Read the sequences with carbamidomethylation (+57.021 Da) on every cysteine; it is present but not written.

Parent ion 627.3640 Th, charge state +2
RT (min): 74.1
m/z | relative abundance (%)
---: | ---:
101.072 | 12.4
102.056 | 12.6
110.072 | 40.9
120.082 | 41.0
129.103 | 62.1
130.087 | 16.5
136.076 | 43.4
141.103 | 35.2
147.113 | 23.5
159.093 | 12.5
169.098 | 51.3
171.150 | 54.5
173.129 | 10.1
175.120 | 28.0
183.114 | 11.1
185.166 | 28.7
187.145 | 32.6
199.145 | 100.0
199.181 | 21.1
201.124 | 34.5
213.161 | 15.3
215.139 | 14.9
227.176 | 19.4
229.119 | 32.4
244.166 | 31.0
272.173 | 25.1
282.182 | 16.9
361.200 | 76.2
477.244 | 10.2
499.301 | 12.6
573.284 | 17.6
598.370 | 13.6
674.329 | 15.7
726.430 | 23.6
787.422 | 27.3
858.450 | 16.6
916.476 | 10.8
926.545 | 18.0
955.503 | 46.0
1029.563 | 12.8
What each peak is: 101.072: imm Q, 175.120: y1, 201.124: a2, 229.119: b2, 272.173: y2, 499.301: y4, 598.370: y5, 726.430: y6, 926.545: y8
Interpretation: LDVSLQVLNPR
ID confidence: fairly high
Theoretical neutral mass: 1252.7139 Da | Precursor mass error: -0.4 ppm | Backbone bonds with an ion: 7 of 10 | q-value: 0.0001 | Neutral mass: 1252.713 Da | Stretches of unproven order: L1-D2, S4-L5, L8-N9
Apparently also in the isolation window: VVVPAITPDWR, 2+, precursor 626.86. Ions: 199.145: b2, 361.200: y2, 573.284: y4, 674.329: y5, 858.450: y7, 955.503: y8

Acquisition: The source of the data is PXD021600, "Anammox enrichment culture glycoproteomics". The study covers Candidatus Kuenenia stuttgartensis and Candidatus Brocadia sapporoensis. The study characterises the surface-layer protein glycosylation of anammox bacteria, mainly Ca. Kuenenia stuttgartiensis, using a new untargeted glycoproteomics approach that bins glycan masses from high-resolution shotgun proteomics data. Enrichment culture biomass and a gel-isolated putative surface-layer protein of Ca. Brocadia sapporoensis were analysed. The protease used was trypsin. For these measurements the instrument was Q Exactive and fragmentation was done by HCD.